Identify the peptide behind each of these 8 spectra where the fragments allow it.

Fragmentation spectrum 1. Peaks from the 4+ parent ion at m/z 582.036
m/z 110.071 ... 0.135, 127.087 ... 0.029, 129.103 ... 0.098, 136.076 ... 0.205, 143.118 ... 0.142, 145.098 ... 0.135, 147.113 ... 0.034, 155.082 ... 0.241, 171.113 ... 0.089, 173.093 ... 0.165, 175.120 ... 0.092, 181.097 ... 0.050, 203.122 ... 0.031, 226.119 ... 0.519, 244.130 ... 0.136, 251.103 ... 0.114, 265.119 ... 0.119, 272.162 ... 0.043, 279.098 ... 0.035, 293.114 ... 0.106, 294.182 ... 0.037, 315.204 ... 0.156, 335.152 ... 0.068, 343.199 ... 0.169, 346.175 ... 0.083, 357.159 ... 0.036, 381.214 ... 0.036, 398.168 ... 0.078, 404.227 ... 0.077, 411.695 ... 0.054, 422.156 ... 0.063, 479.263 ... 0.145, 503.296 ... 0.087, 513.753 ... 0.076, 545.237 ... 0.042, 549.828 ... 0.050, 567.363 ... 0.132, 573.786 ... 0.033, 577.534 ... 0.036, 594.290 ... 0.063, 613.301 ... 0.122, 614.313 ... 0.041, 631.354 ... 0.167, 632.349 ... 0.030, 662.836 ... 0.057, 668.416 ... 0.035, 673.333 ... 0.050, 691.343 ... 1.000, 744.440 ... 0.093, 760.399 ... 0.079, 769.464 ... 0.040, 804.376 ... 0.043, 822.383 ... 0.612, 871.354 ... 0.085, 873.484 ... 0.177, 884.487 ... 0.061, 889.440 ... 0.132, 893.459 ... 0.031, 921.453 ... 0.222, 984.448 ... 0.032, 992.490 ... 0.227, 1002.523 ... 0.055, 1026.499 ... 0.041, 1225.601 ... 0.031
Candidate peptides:
- QSAERN[Deamidated]SNLVGAAHEELQQSR, 0.55
- QSAERNSN[Deamidated]LVGAAHEELQQSR, 0.30
Ions assigned (top candidate):
ion	m/z
H immonium	110.071
y1	175.120
b6-H2O^2	335.152
b4-H2O	398.168
y8^2	513.753
parent-H2O^4	577.534
y11^2	613.301
y5	631.354
y12^2	662.836
y6	760.399
b8-NH3	871.354
y7	889.440
b9-NH3	984.448
y8	1026.499
y11	1225.601

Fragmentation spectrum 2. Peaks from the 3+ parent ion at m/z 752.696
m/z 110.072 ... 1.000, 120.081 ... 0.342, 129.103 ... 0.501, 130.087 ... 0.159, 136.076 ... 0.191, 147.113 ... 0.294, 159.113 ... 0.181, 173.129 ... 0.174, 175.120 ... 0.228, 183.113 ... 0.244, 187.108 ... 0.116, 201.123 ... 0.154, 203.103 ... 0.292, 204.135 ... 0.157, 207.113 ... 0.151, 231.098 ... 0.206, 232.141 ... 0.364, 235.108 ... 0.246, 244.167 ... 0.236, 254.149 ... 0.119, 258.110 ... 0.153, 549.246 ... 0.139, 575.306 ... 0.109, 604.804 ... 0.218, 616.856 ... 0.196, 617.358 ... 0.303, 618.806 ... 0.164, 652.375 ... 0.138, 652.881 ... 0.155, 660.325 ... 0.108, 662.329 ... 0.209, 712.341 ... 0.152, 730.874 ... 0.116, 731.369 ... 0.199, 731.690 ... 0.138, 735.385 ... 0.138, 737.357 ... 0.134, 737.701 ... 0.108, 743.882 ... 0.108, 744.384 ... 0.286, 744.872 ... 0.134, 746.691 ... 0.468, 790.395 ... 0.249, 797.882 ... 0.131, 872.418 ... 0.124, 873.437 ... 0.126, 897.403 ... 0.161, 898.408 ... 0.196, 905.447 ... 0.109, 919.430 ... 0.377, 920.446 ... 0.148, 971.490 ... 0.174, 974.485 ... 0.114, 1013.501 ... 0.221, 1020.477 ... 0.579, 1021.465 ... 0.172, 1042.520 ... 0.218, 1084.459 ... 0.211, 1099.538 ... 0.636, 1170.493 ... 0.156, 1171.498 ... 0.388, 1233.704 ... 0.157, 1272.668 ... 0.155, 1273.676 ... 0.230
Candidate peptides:
- TEELNREVAGHTEQLQMS[Formyl]R, 0.85
Ions assigned:
ion	m/z
H immonium	110.072
y1	175.120
a2	203.103
b2	231.098
y4	549.246
b11^2	618.806
b12-H2O^2	660.325
y5	662.329
parent-H2O^3	746.691
y6	790.395
b14^2	797.882
b7	872.418
y7	919.430
b8	971.490
y17^2	1013.501
y8	1020.477
b9	1042.520
b10	1099.538

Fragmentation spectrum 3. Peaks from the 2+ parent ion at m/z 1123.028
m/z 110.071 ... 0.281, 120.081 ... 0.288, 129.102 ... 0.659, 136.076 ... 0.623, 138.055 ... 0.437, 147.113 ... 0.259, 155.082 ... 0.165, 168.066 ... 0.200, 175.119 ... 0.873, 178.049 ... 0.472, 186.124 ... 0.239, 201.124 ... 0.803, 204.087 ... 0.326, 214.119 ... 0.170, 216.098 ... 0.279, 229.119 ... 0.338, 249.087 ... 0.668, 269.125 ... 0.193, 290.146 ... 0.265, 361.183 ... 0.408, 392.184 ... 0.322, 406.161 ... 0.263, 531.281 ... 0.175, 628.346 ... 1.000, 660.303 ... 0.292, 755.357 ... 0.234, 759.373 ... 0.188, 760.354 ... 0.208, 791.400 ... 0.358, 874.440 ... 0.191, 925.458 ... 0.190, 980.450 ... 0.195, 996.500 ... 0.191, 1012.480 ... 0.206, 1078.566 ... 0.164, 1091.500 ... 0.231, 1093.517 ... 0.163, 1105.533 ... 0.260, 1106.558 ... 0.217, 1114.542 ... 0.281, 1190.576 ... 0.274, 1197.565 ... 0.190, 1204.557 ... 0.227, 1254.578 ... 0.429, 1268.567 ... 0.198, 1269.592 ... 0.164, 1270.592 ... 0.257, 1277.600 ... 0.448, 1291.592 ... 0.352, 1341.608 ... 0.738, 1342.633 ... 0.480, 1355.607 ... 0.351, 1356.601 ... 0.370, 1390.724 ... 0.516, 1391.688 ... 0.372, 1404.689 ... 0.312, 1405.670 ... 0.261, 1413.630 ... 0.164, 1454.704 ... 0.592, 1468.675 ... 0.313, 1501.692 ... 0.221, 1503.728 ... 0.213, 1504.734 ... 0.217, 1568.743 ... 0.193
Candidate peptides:
- DLYANTVLSGGS[Formyl]TM[Oxidation]YPGIADR, 0.65
- DLYANTVLSGGST[Formyl]M[Oxidation]YPGIADR, 0.15
Ions assigned (top candidate):
ion	m/z
Y immonium	136.076
y1	175.119
a2	201.124
b2	229.119
y2	290.146
y3	361.183
b3	392.184
y5	531.281
y6	628.346
b6-H2O	660.303
b7-H2O	759.373
b7-NH3	760.354
y7	791.400
y8-CH4SO	874.440
y12-CH4SO	1204.557
y12	1268.567
y13-CH4SO	1291.592
y13	1355.607
y13+i	1356.601
y14	1468.675

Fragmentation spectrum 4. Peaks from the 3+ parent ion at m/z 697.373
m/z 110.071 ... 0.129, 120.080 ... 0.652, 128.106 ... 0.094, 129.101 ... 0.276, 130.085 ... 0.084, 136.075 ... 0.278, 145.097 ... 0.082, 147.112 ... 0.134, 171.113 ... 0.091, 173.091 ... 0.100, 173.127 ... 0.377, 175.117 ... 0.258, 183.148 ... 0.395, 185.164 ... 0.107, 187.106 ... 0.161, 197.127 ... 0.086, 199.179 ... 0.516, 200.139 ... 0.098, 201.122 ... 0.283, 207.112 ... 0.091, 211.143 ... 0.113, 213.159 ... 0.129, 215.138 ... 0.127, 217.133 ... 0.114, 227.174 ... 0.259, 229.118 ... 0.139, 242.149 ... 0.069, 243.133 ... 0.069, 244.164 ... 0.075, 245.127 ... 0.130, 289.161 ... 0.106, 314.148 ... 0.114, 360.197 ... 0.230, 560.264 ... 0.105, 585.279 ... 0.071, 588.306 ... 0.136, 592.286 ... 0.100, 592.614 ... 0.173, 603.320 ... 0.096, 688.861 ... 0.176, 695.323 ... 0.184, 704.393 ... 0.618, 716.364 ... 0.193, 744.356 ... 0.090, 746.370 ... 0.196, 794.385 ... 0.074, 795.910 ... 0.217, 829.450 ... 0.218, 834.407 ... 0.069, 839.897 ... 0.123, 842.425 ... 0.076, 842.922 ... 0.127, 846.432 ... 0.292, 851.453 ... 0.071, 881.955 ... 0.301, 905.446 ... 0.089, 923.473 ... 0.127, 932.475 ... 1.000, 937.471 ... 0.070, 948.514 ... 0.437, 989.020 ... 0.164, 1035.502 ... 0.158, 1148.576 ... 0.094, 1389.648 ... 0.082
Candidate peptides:
- IISAS[Phospho]IGNAQLLLQIDNAR, 0.40
- IIS[Phospho]ASIGNAQLLLQIDNAR, 0.15
Ions assigned (top candidate):
ion	m/z
y1	175.117
a2	199.179
b2	227.174
y3	360.197
y5	588.306
y13-H2O^2	704.393
y6	716.364
y7	829.450
y17-H2O^2	923.473
y17^2	932.475
y18^2	989.020
b10	1035.502
b11	1148.576

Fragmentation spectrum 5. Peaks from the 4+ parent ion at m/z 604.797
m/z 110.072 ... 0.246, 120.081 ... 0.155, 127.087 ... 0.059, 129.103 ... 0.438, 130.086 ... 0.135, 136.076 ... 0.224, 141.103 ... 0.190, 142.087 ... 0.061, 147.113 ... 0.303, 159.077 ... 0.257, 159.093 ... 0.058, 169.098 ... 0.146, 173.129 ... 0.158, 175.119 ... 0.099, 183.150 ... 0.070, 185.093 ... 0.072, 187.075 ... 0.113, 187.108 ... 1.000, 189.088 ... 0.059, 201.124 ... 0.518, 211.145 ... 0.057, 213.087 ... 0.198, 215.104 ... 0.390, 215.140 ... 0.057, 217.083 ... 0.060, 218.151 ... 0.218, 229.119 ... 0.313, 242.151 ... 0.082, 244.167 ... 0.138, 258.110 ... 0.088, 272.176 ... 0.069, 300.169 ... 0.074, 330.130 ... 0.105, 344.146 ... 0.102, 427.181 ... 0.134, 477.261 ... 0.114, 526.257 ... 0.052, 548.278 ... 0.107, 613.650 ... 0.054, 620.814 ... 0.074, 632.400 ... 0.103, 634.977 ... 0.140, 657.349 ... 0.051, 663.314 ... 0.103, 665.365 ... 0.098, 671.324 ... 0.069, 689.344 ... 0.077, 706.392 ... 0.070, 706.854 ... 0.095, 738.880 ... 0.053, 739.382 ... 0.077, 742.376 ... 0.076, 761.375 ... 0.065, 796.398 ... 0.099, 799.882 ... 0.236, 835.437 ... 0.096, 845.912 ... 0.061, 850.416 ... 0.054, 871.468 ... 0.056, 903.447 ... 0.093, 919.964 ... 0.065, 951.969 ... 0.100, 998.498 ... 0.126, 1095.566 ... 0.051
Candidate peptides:
- VDIDAPDVDVHGPDW[Oxidation]HLKM[Oxidation]PK, 0.40
- VDIDAPDVDVHGPDWH[Oxidation]LKM[Oxidation]PK, 0.10
- VDIDAPDVDVHGP[Oxidation]DWHLKM[Oxidation]PK, 0.10
- VDIDAPDVDVHGPDW[Oxidation]H[Oxidation]LKMPK, 0.05
Ions assigned (top candidate):
ion	m/z
H immonium	110.072
y1-H2O	129.103
y1-NH3	130.086
y1	147.113
W immonium	159.093
a2	187.108
b2	215.104
y2	244.167
int(DVD)	330.130
int(DID)	344.146
int(PDVDV)	526.257
y10^2	620.814
y16^3	634.977
y11-CH4SO^2	657.349
int(PDVDVH)	663.314
y11^2	689.344
y12^2	738.880
y12^2+i	739.382
y13^2	796.398
y15^2	903.447
y16-CH4SO^2	919.964
y16^2	951.969

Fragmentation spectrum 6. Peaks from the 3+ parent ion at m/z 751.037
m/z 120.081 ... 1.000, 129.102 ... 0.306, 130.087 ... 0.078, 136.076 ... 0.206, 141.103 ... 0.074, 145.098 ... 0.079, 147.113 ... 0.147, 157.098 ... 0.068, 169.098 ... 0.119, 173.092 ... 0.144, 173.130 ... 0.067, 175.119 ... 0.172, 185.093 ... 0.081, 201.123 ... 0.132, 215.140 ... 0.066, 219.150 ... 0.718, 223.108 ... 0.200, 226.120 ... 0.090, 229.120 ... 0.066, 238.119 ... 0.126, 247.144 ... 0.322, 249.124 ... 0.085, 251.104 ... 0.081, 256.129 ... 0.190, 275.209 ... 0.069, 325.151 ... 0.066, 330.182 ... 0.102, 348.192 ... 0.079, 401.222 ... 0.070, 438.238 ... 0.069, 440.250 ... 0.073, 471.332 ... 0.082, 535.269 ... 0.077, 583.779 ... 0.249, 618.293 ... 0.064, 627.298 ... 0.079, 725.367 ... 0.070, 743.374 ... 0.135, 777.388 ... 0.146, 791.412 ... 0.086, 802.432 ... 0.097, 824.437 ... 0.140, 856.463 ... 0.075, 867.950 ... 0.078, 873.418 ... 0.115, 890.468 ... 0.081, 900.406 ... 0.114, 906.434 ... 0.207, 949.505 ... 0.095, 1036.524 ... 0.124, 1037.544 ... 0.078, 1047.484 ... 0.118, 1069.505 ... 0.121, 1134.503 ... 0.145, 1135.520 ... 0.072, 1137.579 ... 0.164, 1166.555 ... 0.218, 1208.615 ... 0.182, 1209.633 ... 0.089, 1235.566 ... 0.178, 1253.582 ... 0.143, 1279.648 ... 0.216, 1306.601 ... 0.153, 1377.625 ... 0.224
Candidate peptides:
- VFTASPASIAATSFSEDT[Phospho]LKK, 0.80
- VFTASPASIAATSFS[Phospho]EDTLKK, 0.15
Ions assigned (top candidate):
ion	m/z
F immonium	120.081
y1-H2O	129.102
y1-NH3	130.087
int(PA-CO)	141.103
int(TA-CO)	145.098
y1	147.113
int(SP-CO)	157.098
int(PA)	169.098
int(TA)	173.092
int(SI-CO)	173.130
int(SP)	185.093
int(SI)	201.123
a2	219.150
int(ASP-H2O)	238.119
b2	247.144
int(FT)	249.124
int(ASP)	256.129
y2	275.209
b3-H2O	330.182
b3	348.192
b4-H2O	401.222
int(PASIA)	440.250
y4-H3PO4	471.332
y10^2	618.293
b8-H2O	743.374
y7-H3PO4	802.432
y16-H3PO4^2	824.437
b9-H2O	856.463
y17-H3PO4^2	867.950
y16^2	873.418
y7	900.406
y8-H3PO4	949.505
y9-H3PO4	1036.524
y8	1047.484
y9	1134.503
y10-H3PO4	1137.579
y11-H3PO4	1208.615
y10	1235.566
y12-H3PO4	1279.648
y11	1306.601
y12	1377.625

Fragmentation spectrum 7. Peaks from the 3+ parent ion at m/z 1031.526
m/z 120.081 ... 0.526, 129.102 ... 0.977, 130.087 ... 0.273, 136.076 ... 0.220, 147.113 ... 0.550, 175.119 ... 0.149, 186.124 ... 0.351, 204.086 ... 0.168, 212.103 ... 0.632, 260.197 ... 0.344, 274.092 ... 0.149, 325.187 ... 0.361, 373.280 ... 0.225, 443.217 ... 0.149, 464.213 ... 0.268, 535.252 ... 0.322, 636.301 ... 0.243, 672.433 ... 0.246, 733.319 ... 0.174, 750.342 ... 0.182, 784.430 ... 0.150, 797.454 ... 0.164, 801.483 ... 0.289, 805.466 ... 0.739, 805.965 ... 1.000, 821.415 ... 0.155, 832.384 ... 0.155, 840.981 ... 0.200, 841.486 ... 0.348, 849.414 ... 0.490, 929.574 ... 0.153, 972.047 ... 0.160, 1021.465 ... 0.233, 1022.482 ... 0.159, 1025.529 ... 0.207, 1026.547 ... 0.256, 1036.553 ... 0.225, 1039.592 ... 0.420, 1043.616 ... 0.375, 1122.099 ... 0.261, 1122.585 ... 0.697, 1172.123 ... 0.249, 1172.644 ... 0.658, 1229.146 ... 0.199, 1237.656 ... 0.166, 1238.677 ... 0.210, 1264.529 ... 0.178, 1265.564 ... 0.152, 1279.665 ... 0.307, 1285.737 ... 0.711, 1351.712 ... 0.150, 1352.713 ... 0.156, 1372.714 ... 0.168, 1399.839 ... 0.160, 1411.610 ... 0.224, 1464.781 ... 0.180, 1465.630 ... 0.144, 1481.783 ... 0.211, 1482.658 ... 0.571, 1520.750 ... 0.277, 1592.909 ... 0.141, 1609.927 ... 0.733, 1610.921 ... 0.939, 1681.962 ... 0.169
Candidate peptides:
- YGKDATNVGDEGGFAPN[Deamidated]ILENKEGLELLK, 0.80
- YGKDATNVGDEGGFAPNILENKEGLELLK picked at isotope +1, 0.05
Ions assigned (top candidate):
ion	m/z
F immonium	120.081
y1-H2O	129.102
y1-NH3	130.087
Y immonium	136.076
y1	147.113
int(GK)	186.124
y2	260.197
y3	373.280
b4	464.213
b5	535.252
b6	636.301
y6	672.433
b7-NH3	733.319
b7	750.342
y7-NH3	784.430
y14-NH3^2	797.454
y7	801.483
y14^2	805.965
a8	821.415
b8-NH3	832.384
y15^2	841.486
b8	849.414
y8	929.574
y18^2	972.047
b10	1021.465
parent-H2O^3	1025.529
y19^2	1036.553
y9	1043.616
y21^2	1122.585
y22^2	1172.123
y10	1172.644
y23^2	1229.146
b13	1264.529
y24^2	1279.665
y11	1285.737
y26^2	1372.714
b14	1411.610
b15-NH3	1465.630
b15	1482.658
y14-H2O	1592.909
y14	1610.921
y15	1681.962

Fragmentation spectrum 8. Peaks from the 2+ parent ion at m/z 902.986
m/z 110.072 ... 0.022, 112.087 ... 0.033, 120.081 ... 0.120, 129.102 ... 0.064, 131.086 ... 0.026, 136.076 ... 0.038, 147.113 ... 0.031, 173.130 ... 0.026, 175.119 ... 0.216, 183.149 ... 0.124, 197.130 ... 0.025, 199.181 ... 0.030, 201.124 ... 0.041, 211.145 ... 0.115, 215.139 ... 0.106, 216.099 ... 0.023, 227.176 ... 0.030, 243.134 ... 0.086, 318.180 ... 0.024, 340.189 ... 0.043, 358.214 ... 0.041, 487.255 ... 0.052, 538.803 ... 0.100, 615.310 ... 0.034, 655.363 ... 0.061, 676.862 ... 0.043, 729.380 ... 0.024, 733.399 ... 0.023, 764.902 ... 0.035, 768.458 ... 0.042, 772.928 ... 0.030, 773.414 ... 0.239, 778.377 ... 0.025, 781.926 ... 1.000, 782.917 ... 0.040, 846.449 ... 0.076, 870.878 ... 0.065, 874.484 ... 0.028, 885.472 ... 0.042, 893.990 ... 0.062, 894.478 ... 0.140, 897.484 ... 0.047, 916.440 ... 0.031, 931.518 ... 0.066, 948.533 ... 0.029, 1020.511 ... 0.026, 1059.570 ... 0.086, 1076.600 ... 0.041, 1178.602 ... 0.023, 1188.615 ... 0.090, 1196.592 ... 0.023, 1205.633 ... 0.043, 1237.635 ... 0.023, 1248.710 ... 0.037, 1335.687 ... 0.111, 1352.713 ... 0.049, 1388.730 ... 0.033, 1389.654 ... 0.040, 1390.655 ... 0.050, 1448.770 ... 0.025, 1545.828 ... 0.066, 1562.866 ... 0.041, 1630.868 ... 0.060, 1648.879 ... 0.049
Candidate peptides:
- LEPLFEQYINNLRR, 0.99
Ions assigned:
ion	m/z
R-NH3 immonium	112.087
F immonium	120.081
Y immonium	136.076
y1	175.119
int(PL-CO)	183.149
int(PL)	211.145
a2	215.139
b2	243.134
b3	340.189
int(PLF)	358.214
int(EPLF)	487.255
y8^2	538.803
y5-NH3	655.363
y10^2	676.862
b6	729.380
y11^2	733.399
y6-NH3	768.458
y12-H2O^2	772.928
y12-NH3^2	773.414
int(PLFEQY)	778.377
y12^2	781.926
y13^2	846.449
parent-H2O^2	893.990
parent-NH3^2	894.478
y7-NH3	931.518
y7	948.533
b8	1020.511
y8-NH3	1059.570
y8	1076.600
y9-NH3	1188.615
y9	1205.633
y10-NH3	1335.687
y10	1352.713
y11-NH3	1448.770
y12-NH3	1545.828
y12	1562.866
b13	1630.868

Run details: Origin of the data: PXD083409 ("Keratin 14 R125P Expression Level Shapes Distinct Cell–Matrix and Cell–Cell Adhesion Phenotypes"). In terms of species, the sample is from Homo sapiens. Peptides were generated by digestion with trypsin. Tandem mass spectra were obtained on Q Exactive HF.